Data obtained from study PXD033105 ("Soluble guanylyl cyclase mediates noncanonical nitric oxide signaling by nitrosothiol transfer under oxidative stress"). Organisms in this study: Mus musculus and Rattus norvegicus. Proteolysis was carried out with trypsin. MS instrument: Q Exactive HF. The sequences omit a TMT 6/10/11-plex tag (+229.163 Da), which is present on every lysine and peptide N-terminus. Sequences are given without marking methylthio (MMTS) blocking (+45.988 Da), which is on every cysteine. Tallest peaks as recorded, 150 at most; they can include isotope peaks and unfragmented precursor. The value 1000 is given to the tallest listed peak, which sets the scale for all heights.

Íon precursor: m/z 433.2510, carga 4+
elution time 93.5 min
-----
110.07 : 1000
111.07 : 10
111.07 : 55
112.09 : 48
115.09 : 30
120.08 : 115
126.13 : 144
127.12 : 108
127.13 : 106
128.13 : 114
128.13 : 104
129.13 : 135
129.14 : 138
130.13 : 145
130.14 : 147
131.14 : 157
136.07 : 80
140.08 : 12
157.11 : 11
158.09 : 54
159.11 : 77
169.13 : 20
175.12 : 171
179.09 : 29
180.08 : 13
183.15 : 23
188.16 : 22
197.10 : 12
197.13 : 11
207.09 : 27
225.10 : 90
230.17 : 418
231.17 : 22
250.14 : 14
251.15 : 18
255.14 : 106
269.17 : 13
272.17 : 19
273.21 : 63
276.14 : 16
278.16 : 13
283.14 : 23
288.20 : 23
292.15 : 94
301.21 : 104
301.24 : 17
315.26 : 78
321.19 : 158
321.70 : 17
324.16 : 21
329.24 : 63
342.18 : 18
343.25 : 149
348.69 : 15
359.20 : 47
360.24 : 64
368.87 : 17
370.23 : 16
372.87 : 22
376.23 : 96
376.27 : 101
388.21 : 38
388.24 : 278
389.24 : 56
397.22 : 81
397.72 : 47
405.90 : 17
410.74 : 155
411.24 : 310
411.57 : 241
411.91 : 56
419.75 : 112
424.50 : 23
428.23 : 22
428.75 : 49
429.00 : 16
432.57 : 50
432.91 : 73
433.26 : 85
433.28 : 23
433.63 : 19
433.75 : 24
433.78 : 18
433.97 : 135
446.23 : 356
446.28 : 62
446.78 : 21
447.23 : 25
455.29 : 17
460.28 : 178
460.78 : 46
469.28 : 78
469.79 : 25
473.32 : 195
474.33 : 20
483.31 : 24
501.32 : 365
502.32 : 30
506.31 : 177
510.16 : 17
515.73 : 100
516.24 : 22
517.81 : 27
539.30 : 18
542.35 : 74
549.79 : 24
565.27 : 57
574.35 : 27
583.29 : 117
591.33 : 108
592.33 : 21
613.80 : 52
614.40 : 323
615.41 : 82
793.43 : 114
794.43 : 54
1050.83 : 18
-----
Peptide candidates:
- ASLLHSVPLHSSPR, probability 99%
Mods: only the fixed ones; Explained intensity: 70%; Backbone bonds with an ion: 13 of 13; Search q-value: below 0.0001; From protein: CLIP-associating protein 2 (Clasp2, Q99JD4); Measured neutral mass: 1728.975 Da; Order taken from the database: none
Ions assigned:
| m/z | ion |
|---|---|
| 175.12 | y1 +R |
| 272.17 | y2 +P |
| 359.20 | y3 +S |
| 446.23 | y4 +S |
| 583.29 | y5 +H |
| 292.15 | y5(2+) |
| 348.69 | y6(2+) +L |
| 793.43 | y7 +P |
| 397.22 | y7(2+) |
| 372.87 | y10(3+) +HSV |
| 301.21 | b1 +A |
| 388.24 | b2 +S |
| 501.32 | b3 +L |
| 614.40 | b4 +L |
| 376.23 | b5(2+) +H |
| 419.75 | b6(2+) +S |
| 469.28 | b7(2+) +V |
| 517.81 | b8(2+) +P |
| 574.35 | b9(2+) +L |
| 157.11 | y1-H2O |
| 158.09 | y1-NH3 |
| 255.14 | y2-NH3 |
| 342.18 | y3-NH3 |
| 283.14 | y5-H2O(2+) |
| 388.21 | y7-H2O(2+) |
| 549.79 | y10-H2O(2+) |
| 370.23 | b2-H2O |
| 483.31 | b3-H2O |
| 410.74 | b6-H2O(2+) |
| 460.28 | b7-H2O(2+) |
| 273.21 | a1 |
| 360.24 | a2 |
| 473.32 | a3 |
| 428.75 | precursor-H2O(4+) |
| 429.00 | precursor-NH3(4+) |
| 169.13 | int(VP-CO) |
| 197.10 | int(HS-CO) |
| 197.13 | int(VP) |
| 207.09 | int(HS-H2O) |
| 225.10 | int(HS) |
| 251.15 | int(LH) |
| 324.16 | int(HSV) |
| 110.07 | Imm-H |
| 112.09 | Imm-R-NH3 |
| 230.17 | intact tag |
| 126.13 | reporter |
| 127.12 | reporter |
| 127.13 | reporter |
| 128.13 | reporter |
| 128.13 | reporter |
| 129.13 | reporter |
| 129.14 | reporter |
| 130.13 | reporter |
| 130.14 | reporter |
| 131.14 | reporter |
| 111.07 | Imm-H 13C |
| 231.17 | intact tag 13C |
| 389.24 | b2 13C |
| 397.72 | y7(2+) 13C |
| 447.23 | y4 13C |
| 460.78 | b7-H2O(2+) 13C |
| 469.79 | b7(2+) 13C |
| 474.33 | a3 13C |
| 502.32 | b3 13C |
| 615.41 | b4 13C |
| 794.43 | y7 13C |